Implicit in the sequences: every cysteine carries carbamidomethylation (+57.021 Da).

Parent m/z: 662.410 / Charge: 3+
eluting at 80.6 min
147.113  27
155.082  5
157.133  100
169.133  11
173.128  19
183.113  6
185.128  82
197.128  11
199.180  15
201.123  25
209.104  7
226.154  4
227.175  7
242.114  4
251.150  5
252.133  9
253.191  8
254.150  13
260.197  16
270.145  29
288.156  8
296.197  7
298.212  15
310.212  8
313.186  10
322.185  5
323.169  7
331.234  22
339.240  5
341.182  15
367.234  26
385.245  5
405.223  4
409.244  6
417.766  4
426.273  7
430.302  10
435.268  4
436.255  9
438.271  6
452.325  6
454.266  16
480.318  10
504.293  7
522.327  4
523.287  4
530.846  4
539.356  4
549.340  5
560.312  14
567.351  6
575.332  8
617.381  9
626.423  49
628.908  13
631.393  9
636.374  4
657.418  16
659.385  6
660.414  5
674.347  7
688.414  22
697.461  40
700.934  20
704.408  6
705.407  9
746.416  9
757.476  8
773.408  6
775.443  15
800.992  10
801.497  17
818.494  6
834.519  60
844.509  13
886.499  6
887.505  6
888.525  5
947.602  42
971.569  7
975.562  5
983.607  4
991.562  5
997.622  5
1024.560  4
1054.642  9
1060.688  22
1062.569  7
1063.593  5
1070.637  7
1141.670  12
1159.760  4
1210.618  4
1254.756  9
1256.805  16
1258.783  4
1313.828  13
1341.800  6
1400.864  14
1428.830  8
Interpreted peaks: a2 = 157.13, b2 = 185.13, y8 = 834.52, y6 = 626.42, y9 = 947.60, y7 = 697.46, LSS-H2O internal = 270.15, y1 = 147.11, b4-H2O = 367.23, LS internal = 201.12, y10 = 1060.69, y3 = 331.23, y14++ = 700.93, LS-CO internal = 173.13, y16++ isotope = 801.50, y13++ = 657.42, b5-H2O = 454.27, y2 = 260.20, y12 = 1256.81, LL-CO internal = 199.18, b3 = 298.21, SGPV internal = 341.18, y14 = 1400.86, y17++ = 844.51, y12++ = 628.91, y13 = 1313.83, GPV internal = 254.15, PV internal = 197.13, PV-CO internal = 169.13, y4 = 430.30, PVVAI internal = 480.32, y16++ = 800.99, PVLLHA internal = 631.39, LSS internal = 288.16, PVL internal = 310.21, y15++ = 757.48, PVV internal = 296.20, LL internal = 227.18, HA internal = 209.10, LS-H2O internal = 183.11, b6-H2O = 567.35, b14-H2O = 1341.80, b4 = 385.25, LHA internal = 322.19, GP internal = 155.08, LH internal = 251.15, y8++ = 417.77, y11 = 1159.76, LLHA internal = 435.27, HAPV internal = 405.22, y10++ = 530.85, SGP internal = 242.11
Peptide call: ALLSSLSGPVLLHAPVVAIK
Confidence in the match: very strong
Other contenders: -
Chemical formula: C93H161N23O24
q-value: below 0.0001
Residues whose order the peaks leave open: A1-L2, P15-V16

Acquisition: Sample species: Ovis aries. Recorded for this sample: strain: hair sheep. The protease used was trypsin. Instrument used: Q Exactive Plus.